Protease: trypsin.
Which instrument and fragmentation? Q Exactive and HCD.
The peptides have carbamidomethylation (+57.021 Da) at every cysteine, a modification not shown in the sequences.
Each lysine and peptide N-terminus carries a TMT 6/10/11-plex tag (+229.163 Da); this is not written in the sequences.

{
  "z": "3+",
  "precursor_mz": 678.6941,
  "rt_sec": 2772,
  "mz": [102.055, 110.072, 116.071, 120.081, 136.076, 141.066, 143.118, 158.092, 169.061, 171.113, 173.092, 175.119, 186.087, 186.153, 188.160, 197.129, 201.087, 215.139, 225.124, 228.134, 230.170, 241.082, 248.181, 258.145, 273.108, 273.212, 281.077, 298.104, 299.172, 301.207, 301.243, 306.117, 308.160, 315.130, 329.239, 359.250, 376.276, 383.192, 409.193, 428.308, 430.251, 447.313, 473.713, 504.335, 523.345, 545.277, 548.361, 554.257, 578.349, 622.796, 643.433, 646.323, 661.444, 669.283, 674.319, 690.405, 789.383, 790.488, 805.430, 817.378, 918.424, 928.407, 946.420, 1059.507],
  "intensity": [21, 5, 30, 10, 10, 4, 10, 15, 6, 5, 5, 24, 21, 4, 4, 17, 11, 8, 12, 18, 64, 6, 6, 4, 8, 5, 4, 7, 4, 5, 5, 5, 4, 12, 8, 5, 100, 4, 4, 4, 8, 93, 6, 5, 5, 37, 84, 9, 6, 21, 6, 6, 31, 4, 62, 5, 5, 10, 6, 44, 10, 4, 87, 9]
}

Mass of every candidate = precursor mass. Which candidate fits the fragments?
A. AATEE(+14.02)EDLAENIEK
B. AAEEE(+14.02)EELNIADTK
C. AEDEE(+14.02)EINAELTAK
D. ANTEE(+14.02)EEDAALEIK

AEDEE(+14.02)EINAELTAK, labeled C. The b and y ions that match come to 2 for A, 2 for B, 12 for C and 2 for D.

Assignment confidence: fairly high, 90%
Marked peaks: 102.06 (imm E); 158.09 (NA-CO internal); 173.09 (TA internal); 186.09 (NA internal); 197.13 (LT-H2O internal); 201.09 (AE internal); 215.14 (LT internal); 228.13 (IN internal); 230.17 (tag ion); 273.11 (EE(+14.02) internal); 273.21 (a1); 299.17 (INA internal); 301.21 (b1); 315.13 (NAE internal); 359.25 (y1-NH3); 376.28 (y1); 430.25 (b2); 447.31 (y2); 545.28 (b3); 548.36 (y3); 643.43 (y4-H2O); 646.32 (a4); 661.44 (y4); 674.32 (b4); 789.38 (a5); 790.49 (y5); 817.38 (b5); 918.42 (a6); 928.41 (b6-H2O); 946.42 (b6); 1059.51 (b7)